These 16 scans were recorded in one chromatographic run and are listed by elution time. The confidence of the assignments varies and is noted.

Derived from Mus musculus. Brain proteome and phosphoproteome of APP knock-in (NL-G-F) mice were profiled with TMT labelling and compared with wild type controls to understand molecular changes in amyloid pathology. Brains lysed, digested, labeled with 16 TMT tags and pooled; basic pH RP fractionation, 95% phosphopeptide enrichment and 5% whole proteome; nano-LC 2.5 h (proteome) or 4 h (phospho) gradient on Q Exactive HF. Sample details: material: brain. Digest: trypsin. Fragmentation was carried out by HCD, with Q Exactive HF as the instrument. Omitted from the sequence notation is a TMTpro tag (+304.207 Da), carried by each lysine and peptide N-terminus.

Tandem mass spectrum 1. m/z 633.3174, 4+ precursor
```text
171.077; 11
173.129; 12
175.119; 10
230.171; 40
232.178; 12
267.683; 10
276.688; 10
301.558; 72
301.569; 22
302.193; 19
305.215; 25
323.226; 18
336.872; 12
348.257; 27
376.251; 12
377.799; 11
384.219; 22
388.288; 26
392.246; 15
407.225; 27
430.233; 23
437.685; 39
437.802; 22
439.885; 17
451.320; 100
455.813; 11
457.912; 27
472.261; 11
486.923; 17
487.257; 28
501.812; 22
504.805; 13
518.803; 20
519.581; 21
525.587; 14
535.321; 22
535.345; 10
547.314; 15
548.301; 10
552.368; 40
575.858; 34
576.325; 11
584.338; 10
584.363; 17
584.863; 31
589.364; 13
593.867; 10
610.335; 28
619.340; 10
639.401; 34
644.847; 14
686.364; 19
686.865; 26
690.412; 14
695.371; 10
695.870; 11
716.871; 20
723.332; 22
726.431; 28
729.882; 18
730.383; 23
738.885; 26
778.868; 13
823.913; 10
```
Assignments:
451.320  y1
552.368  y2
276.688  y2++
639.401  y3
726.431  y4
535.345  y2-NH3
267.683  y2-H2O++
518.803  b6-H3PO4++
547.314  b7-H3PO4++
619.340  b9-H3PO4++
305.215  whole tag
Rank 1: QRIS[Phospho]QHGGSS[Phospho]TSLSSTK selected as M+1 0.35 or QRIS[Phospho]QHGGSSTS[Phospho]LSSTK selected as M+1 0.30 or QRIS[Phospho]QHGGSST[Phospho]SLSSTK selected as M+1 0.20

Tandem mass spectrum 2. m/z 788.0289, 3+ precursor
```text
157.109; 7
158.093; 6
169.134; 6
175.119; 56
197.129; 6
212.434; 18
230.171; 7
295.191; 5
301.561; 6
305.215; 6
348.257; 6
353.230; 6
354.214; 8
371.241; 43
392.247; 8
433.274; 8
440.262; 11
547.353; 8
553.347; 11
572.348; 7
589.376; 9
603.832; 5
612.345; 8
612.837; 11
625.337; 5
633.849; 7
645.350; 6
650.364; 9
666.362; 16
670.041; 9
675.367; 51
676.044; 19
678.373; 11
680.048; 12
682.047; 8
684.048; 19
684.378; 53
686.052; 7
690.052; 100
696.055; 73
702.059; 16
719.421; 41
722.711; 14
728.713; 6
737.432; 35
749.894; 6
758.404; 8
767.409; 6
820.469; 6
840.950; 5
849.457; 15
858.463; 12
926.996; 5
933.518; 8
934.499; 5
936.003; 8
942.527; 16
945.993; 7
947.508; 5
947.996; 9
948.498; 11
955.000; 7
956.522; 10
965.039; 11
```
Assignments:
175.119  y1
371.241  y3
433.274  b1
589.376  b2
295.191  b2++
157.109  y1-H2O
158.093  y1-NH3
353.230  y3-H2O
354.214  y3-NH3
440.262  y4-H3PO4
553.347  y5-H3PO4
737.432  y7-H3PO4
572.348  b2-NH3
305.215  whole tag
Rank 1: QRPYS[Phospho]SSRT[Phospho]PSIS[Phospho]PVR 0.10 or QRPY[Phospho]SSSRT[Phospho]PSIS[Phospho]PVR 0.10 or QRPYSSSRT[Phospho]PS[Phospho]IS[Phospho]PVR 0.05 or QRPYSS[Phospho]SRT[Phospho]PSIS[Phospho]PVR 0.05

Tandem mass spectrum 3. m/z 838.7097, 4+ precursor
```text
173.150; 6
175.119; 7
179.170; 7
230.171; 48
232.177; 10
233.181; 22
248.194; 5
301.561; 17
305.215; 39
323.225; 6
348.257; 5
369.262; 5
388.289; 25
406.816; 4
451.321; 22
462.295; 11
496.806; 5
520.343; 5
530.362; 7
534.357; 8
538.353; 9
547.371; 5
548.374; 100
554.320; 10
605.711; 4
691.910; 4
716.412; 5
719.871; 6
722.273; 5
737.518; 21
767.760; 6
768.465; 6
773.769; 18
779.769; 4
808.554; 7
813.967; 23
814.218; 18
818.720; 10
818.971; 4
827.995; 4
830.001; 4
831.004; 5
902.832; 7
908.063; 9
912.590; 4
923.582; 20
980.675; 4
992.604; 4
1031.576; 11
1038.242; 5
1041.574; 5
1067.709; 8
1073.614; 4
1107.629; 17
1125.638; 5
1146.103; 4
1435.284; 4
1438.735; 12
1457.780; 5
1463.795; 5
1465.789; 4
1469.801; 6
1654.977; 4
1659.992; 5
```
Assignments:
451.321  y1
548.374  y2
980.675  y3
1067.709  y4
534.357  y4++
691.910  y7++
908.063  y8++
605.711  y8+++
1073.614  y11++
737.518  b1
369.262  b1++
808.554  b2
923.582  b3
462.295  b3++
530.362  y2-H2O
992.604  b4-H3PO4
496.806  b4-H3PO4++
1107.629  b5-H3PO4
554.320  b5-H3PO4++
1438.735  b8-H3PO4
719.871  b8-H3PO4++
813.967  parent-H3PO4++++
520.343  internal SK
305.215  whole tag
814.218  parent-H3PO4++++ iso1
Rank 1: KADS[Phospho]DSEDKGEESKPK selected as M+1 0.98
PTMs: phosphorylation on S4
Backbone bonds with an ion: 10 of 15
Protein match: Chromobox protein homolog 1 (Cbx1, P83917)

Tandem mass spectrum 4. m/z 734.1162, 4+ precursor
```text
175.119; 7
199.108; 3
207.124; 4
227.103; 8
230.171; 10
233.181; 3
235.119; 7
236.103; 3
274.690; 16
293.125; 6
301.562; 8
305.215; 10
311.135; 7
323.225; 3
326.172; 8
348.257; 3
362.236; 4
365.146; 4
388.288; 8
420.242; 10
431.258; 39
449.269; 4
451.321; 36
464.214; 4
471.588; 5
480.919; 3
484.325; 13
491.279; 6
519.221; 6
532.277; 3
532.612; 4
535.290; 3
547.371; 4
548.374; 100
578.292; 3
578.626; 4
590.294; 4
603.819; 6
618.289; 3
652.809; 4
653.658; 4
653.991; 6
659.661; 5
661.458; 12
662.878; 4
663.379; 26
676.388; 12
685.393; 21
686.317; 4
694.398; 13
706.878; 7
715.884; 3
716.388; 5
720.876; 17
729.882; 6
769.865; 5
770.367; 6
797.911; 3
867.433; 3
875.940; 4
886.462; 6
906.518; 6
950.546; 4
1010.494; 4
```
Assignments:
451.321  y1
548.374  y2
274.690  y2++
661.458  y3
362.236  b1
652.809  b8++
769.865  b10++
431.258  b2-H3PO4
535.290  b7-H3PO4++
603.819  b8-H3PO4++
720.876  b10-H3PO4++
797.911  b12-H3PO4++
199.108  internal PE-CO
207.124  internal HP-CO
227.103  internal PE
235.119  internal HP
326.172  internal PEV
305.215  whole tag
770.367  b10++ iso1
Rank 1: GS[Phospho]PEQQRHPHPGSS[Phospho]PEVLPK selected as M+1 0.55 or GS[Phospho]PEQQRHPHPGS[Phospho]SPEVLPK selected as M+1 0.15

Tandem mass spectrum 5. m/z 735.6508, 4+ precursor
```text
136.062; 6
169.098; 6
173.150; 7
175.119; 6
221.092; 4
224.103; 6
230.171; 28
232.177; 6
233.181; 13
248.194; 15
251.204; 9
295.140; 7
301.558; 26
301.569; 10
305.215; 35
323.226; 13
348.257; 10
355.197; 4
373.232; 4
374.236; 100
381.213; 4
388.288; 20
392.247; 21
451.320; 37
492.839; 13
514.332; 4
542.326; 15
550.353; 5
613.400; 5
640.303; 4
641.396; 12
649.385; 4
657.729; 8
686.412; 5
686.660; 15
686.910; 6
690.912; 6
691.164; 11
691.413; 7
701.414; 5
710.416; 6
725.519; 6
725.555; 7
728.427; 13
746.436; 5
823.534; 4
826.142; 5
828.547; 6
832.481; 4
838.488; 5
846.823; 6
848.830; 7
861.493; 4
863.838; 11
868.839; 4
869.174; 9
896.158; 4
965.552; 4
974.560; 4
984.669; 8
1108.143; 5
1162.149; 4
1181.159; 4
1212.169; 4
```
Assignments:
451.320  y1
984.669  y3
492.839  y3++
550.353  y4++
640.303  b3
649.385  y6-H3PO4++
542.326  b3-H3PO4
641.396  b4-H3PO4
728.427  b5-H3PO4
305.215  whole tag
Rank 1: S[Phospho]PAVSPSKTS[Phospho]EDTKK selected as M+1 0.55 or S[Phospho]PAVSPS[Phospho]KTSEDTKK selected as M+1 0.10 or S[Phospho]PAVSPSKT[Phospho]SEDTKK selected as M+1 0.05

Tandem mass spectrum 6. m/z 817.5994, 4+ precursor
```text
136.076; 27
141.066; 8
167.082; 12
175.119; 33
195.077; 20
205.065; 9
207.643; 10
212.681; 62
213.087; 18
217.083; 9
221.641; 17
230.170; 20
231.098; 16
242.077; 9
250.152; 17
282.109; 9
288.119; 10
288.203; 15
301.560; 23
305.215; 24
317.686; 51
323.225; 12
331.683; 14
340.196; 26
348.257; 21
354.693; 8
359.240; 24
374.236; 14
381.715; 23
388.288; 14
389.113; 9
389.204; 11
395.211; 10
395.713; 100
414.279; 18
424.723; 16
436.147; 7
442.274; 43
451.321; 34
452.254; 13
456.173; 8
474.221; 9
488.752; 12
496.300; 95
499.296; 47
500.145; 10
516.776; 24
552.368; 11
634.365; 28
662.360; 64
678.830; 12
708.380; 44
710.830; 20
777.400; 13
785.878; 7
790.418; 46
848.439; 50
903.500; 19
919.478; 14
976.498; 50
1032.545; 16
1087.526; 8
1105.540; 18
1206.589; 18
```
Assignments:
175.119  y1
288.203  y2
359.240  y3
496.300  y4
708.380  y6
354.693  y6++
442.274  b1
221.641  b1++
499.296  b2
250.152  b2++
662.360  b3
331.683  b3++
790.418  b4
395.713  b4++
903.500  b5
452.254  b5++
1032.545  b6
516.776  b6++
777.400  y7-H3PO4
389.204  y7-H3PO4++
848.439  y8-H3PO4
424.723  y8-H3PO4++
919.478  y9-H3PO4
976.498  y10-H3PO4
488.752  y10-H3PO4++
1105.540  y11-H3PO4
1206.589  y12-H3PO4
710.830  b10-H3PO4++
414.279  a1
634.365  a3
205.065  internal M[Oxidation]G
213.087  internal PD
217.083  internal DT
231.098  internal TE
288.119  internal TEG
136.076  imm. Y
305.215  whole tag
Rank 1: HGYQLEM[Oxidation]GS[Phospho]DVDTETEGAAS[Phospho]PDHALR selected as M+1 0.95
PTMs: oxidation on M7, phosphorylation on S9 and phosphorylation on S20
Backbone bonds with an ion: 11 of 25
Protein match: Teneurin-1 (Tenm1, Q9WTS4)

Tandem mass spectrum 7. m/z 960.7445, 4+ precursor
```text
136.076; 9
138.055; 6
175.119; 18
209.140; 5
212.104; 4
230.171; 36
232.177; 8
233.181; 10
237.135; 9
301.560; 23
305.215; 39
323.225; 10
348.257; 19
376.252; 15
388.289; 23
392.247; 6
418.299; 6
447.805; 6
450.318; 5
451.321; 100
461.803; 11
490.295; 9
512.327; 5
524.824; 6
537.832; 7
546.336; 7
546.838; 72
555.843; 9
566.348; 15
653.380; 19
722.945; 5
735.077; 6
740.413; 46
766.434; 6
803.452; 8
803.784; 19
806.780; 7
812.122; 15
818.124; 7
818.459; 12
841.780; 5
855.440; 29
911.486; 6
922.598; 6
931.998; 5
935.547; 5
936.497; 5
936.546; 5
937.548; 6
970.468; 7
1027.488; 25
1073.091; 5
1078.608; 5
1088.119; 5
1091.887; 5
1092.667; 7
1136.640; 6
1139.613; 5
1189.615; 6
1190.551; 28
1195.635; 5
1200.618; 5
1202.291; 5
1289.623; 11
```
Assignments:
451.321  y1
566.348  y2
653.380  y3
740.413  y4
855.440  y5
970.468  y6
1027.488  y7
1190.551  y8
1289.623  y9
376.252  b1
490.295  b2
922.598  b3
461.803  b3++
512.327  b4++
1092.667  b5-H3PO4
546.838  b5-H3PO4++
348.257  a1
209.140  internal HV-CO
212.104  internal PGG
237.135  internal HV
136.076  imm. Y
305.215  whole tag
Rank 1: ANKTS[Phospho]PTSGEGTRPGGIIHVYGDDSSDK selected as M+1 0.75 or ANKTSPTS[Phospho]GEGTRPGGIIHVYGDDSSDK selected as M+1 0.10 or ANKTSPT[Phospho]SGEGTRPGGIIHVYGDDSSDK selected as M+1 0.05 or ANKTSPTSGEGT[Phospho]RPGGIIHVYGDDSSDK selected as M+1 0.05

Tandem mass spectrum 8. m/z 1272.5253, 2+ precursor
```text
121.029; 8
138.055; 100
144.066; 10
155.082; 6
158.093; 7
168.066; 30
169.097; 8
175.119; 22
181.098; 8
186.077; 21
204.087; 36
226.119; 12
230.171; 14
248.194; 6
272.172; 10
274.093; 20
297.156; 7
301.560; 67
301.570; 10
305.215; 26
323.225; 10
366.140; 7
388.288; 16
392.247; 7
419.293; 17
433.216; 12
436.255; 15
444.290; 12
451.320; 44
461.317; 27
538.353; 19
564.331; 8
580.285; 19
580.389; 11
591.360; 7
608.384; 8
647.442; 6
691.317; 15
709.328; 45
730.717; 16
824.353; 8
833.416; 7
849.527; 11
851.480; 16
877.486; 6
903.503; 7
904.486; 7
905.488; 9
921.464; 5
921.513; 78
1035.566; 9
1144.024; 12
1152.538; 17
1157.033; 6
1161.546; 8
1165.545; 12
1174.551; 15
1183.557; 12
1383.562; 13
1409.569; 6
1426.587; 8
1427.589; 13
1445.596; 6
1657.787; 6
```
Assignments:
175.119  y1
433.216  y4
580.285  y5
709.328  y6
824.353  y7
461.317  b1
608.384  b2
921.513  b5
158.093  y1-NH3
691.317  y6-H2O
591.360  b2-NH3
903.503  b5-H2O
904.486  b5-NH3
580.389  a2
305.215  whole tag
905.488  b5-NH3 iso1
Rank 1: RFPTDY[Phospho]ASTS[Phospho]EDEFGSNR selected as M+1 0.25 or RFPTDY[Phospho]AS[Phospho]TSEDEFGSNR selected as M+1 0.25 or RFPTDY[Phospho]AST[Phospho]SEDEFGSNR selected as M+1 0.15 or RFPTDYAS[Phospho]TS[Phospho]EDEFGSNR selected as M+1 0.10

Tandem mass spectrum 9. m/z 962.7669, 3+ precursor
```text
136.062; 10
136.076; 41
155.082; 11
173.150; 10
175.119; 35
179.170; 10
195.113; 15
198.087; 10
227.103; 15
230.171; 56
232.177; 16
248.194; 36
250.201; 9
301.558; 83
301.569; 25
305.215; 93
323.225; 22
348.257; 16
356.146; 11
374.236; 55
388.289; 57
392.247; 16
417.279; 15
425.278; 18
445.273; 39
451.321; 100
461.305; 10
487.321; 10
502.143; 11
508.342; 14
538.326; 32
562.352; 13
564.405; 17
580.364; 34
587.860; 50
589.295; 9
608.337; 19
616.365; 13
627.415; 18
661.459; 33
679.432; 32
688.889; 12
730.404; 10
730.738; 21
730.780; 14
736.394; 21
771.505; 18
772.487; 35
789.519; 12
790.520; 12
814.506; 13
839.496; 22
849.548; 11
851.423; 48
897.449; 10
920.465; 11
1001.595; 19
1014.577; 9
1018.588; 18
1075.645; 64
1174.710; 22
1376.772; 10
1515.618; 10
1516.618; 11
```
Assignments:
175.119  y1
849.548  y4
425.278  y4++
1075.645  y6
538.326  y6++
1174.710  y7
587.860  y7++
1376.772  y9
688.889  y9++
445.273  b2-H3PO4
608.337  b3-H3PO4
736.394  b4-H3PO4
851.423  b5-H3PO4
356.146  internal PEE
136.076  imm. Y
305.215  whole tag
Rank 1: S[Phospho]AYQDY[Phospho]DSDSDVPEELKR selected as M+1 0.60 or S[Phospho]AYQDYDS[Phospho]DSDVPEELKR selected as M+1 0.20

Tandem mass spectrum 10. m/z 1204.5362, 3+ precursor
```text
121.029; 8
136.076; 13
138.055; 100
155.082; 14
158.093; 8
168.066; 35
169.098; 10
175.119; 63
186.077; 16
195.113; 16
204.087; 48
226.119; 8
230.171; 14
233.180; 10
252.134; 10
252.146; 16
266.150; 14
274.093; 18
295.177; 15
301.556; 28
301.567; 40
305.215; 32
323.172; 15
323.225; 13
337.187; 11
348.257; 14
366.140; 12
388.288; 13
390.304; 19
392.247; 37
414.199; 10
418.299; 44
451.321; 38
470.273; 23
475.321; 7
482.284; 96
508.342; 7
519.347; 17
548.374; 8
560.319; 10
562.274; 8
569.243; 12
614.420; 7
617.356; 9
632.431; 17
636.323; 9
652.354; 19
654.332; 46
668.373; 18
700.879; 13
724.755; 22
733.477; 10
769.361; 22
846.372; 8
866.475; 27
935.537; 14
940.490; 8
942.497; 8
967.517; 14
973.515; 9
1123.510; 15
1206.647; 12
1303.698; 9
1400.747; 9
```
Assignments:
175.119  y1
482.284  y4
654.332  y6
769.361  y7
418.299  b1
519.347  b2
632.431  b3
733.477  b4
935.537  b6
158.093  y1-NH3
636.323  y6-H2O
1123.510  y11-H3PO4
614.420  b3-H2O
390.304  a1
305.215  whole tag
Rank 1: LTLTSDES[Phospho]TLIEDGNGRSDGS[Phospho]LDDGDGIHR selected as M+2 0.55 or LTLTSDEST[Phospho]LIEDGNGRSDGS[Phospho]LDDGDGIHR selected as M+2 0.15 or LTLTSDESTLIEDGNGRS[Phospho]DGS[Phospho]LDDGDGIHR selected as M+2 0.05 or LTLTS[Phospho]DESTLIEDGNGRSDGS[Phospho]LDDGDGIHR selected as M+2 0.05
Protein match: Serine incorporator 1 (Serinc1, Q9QZI8)

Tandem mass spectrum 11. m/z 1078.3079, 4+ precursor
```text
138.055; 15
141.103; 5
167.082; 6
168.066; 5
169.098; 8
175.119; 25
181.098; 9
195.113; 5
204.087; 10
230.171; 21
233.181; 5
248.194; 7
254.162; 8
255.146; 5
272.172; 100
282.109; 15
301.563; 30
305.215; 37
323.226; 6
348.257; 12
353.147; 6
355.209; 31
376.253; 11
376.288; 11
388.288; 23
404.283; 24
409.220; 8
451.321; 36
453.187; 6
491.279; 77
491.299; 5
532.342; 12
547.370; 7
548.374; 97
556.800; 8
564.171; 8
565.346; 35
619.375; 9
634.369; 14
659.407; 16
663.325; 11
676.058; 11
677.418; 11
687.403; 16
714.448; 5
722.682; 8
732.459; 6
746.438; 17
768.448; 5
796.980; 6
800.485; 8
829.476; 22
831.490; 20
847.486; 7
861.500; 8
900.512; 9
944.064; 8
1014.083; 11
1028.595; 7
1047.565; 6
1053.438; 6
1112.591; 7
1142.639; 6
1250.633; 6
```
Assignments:
451.321  y1
548.374  y2
677.418  y3
376.253  b1
491.279  b2
687.403  b4
800.485  b5
1028.595  b7
1142.639  b8
659.407  y3-H2O
746.438  y4-H2O
847.486  y5-H2O
348.257  a1
305.215  whole tag
Rank 1: ADPVLLN[Deamidated]NHS[Phospho]NLKPAPT[Phospho]VPAAPSSPDATSEPK selected as M+1 0.70 or ADPVLLNNHSNLKPAPTVPAAPSS[Phospho]PDATS[Phospho]EPK selected as M+2 0.05

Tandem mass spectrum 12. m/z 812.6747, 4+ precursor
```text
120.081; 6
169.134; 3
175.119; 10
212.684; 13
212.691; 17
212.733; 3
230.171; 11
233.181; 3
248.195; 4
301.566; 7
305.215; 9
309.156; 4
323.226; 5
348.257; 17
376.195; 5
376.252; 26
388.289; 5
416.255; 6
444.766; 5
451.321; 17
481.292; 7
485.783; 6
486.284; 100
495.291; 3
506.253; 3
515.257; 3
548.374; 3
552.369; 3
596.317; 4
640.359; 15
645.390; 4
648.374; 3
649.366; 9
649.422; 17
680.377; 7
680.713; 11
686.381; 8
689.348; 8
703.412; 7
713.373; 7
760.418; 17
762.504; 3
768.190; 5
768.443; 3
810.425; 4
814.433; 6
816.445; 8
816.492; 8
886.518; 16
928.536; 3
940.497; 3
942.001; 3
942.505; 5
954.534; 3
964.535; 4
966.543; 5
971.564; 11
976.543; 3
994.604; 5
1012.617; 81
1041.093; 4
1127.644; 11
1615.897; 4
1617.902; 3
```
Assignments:
175.119  y1
376.195  y3
703.412  y6
816.492  y7
1012.617  y9
1127.644  y10
886.518  y13++
376.252  b1
416.255  b5++
444.766  b6++
686.381  y6-NH3
994.604  y9-H2O
971.564  b7-H3PO4
486.284  b7-H3PO4++
689.348  b10-H3PO4++
348.257  a1
645.390  internal PKD
760.418  internal PKDD
305.215  whole tag
Rank 1: APTTRGT[Phospho]PQT[Phospho]PKDDPVLTLLSNR selected as M+1 0.95
PTMs: phosphorylation on T7 and phosphorylation on T10
Backbone bonds with an ion: 10 of 22
Protein match: Metal transporter CNNM1 (Cnnm1, Q0GA42)

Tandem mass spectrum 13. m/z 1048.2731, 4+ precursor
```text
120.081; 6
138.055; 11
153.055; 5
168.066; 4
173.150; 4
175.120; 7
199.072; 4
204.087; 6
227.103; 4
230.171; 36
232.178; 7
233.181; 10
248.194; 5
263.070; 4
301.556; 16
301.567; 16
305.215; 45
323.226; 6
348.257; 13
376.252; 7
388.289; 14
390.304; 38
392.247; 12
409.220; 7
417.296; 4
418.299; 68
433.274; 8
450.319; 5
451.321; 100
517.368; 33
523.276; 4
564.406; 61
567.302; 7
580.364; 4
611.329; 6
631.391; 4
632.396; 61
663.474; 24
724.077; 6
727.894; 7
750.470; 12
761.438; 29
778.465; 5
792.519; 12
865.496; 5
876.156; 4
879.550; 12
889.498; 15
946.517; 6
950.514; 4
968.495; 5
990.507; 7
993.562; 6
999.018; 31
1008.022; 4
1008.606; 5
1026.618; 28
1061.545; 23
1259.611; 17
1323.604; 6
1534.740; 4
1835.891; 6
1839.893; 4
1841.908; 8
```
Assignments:
451.321  y1
564.406  y2
663.474  y3
792.519  y4
879.550  y5
1026.618  y6
418.299  b1
517.368  b2
632.396  b3
761.438  b4
889.498  b5
946.517  b6
1061.545  b7
1323.604  b9
1008.606  y6-H2O
1259.611  b9-CH4SO
1534.740  b11-CH4SO
390.304  a1
263.070  internal DM[Oxidation]
120.081  imm. F
305.215  whole tag
Rank 1: IVDEQGDM[Oxidation]DFQIS[Phospho]PDRKTS[Phospho]TDFSEVIK selected as M+1 0.30 or IVDEQGDM[Oxidation]DFQIS[Phospho]PDRKTST[Phospho]DFSEVIK selected as M+1 0.20 or IVDEQGDM[Oxidation]DFQIS[Phospho]PDRKT[Phospho]STDFSEVIK selected as M+1 0.15 or IVDEQGDM[Oxidation]DFQISPDRKTS[Phospho]T[Phospho]DFSEVIK selected as M+1 0.10

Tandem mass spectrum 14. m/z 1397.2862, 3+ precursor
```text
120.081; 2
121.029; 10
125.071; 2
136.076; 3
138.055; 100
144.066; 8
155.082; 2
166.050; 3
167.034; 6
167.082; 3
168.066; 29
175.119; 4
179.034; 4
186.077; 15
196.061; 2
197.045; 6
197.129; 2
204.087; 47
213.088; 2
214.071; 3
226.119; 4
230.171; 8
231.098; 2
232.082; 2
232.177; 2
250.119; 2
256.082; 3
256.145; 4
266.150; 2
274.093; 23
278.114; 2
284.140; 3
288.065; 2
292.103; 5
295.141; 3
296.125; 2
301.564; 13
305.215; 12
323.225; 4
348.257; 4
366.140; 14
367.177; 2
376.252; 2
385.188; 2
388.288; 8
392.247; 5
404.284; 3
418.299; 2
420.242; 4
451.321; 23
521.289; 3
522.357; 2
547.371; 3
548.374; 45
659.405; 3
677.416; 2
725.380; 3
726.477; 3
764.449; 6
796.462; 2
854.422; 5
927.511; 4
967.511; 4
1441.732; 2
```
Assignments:
451.321  y1
548.374  y2
677.416  y3
764.449  y4
927.511  y5
392.247  b1
521.289  b2
725.380  b4
854.422  b5
967.511  b6
659.405  y3-H2O
367.177  internal PWT-H2O
385.188  internal PWT
120.081  imm. F
136.076  imm. Y
305.215  whole tag
Rank 1: SEGFELYNNSAQNGS[Phospho]PES[Phospho]PQM[Oxidation]PWTEYSEPK selected as M+2 0.20 or SEGFELYNNSAQNGS[Phospho]PESPQM[Oxidation]PWT[Phospho]EYSEPK selected as M+2 0.10 or SEGFELYNNSAQNGSPES[Phospho]PQM[Oxidation]PWT[Phospho]EYSEPK selected as M+2 0.10 or SEGFELY[Phospho]NNSAQNGSPES[Phospho]PQM[Oxidation]PWTEYSEPK selected as M+2 0.10

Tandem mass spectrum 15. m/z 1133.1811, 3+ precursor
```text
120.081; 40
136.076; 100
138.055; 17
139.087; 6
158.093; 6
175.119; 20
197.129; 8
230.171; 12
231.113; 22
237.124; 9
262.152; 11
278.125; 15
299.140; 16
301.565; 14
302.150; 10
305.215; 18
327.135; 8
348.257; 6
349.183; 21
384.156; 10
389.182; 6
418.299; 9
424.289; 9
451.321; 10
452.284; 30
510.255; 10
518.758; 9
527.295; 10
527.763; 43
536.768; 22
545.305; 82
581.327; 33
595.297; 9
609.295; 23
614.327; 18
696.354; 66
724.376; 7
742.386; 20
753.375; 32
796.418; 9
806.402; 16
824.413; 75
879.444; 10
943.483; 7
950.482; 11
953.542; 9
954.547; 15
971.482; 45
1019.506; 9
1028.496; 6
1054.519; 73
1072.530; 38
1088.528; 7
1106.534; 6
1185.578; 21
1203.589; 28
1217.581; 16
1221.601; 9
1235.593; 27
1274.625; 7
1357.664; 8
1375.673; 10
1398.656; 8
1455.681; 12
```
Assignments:
175.119  y1
262.152  y2
349.183  y3
545.305  y5
452.284  b1
581.327  b2
696.354  b3
753.375  b4
824.413  b5
971.482  b6
158.093  y1-NH3
527.295  y5-H2O
614.327  y6-H2O
742.386  y7-H2O
879.444  y8-H2O
950.482  y9-H2O
1221.601  y12-H2O
806.402  b5-H2O
1054.519  b7-H3PO4
424.289  a1
796.418  a5
943.483  a6
197.129  internal PV
120.081  imm. F
136.076  imm. Y
305.215  whole tag
Rank 1: FEN[Deamidated]GAFT[Phospho]Y[Phospho]YGVSALTAPSSAHQSPVSSR selected as M+1 0.85
PTMs: deamidation on N3, phosphorylation on T7 and phosphorylation on Y8
Backbone bonds with an ion: 10 of 27
Protein match: Metal transporter CNNM3 (Cnnm3, Q32NY4)

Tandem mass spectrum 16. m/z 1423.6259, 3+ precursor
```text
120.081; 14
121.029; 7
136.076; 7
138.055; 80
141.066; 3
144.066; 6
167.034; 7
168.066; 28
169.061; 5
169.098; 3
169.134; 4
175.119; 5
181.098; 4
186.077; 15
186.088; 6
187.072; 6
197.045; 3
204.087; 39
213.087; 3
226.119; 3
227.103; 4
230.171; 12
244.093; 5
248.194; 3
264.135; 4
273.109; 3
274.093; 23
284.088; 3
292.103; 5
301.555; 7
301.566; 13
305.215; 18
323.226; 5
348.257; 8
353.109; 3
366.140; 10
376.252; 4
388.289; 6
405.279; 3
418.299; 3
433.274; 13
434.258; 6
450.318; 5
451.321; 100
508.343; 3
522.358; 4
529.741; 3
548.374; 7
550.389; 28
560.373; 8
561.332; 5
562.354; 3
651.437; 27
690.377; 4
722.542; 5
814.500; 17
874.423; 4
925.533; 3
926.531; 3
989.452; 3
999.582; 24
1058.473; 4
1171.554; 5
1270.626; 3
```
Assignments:
451.321  y1
550.389  y2
651.437  y3
814.500  y4
999.582  y6
433.274  b1
561.332  b2
690.377  b3
925.533  y5-NH3
874.423  b5-H3PO4
989.452  b6-H3PO4
405.279  a1
244.093  internal GEG
120.081  imm. F
136.076  imm. Y
305.215  whole tag
926.531  y5-NH3 iso1
Rank 1: QQES[Phospho]DDSLVDYGEGGEGQFNEDGS[Phospho]FIGQYTVK selected as M+2 0.30 or QQES[Phospho]DDS[Phospho]LVDYGEGGEGQFNEDGSFIGQYTVK selected as M+2 0.20 or QQESDDS[Phospho]LVDYGEGGEGQFNEDGS[Phospho]FIGQYTVK selected as M+2 0.10 or QQES[Phospho]DDSLVDY[Phospho]GEGGEGQFNEDGSFIGQYTVK selected as M+2 0.10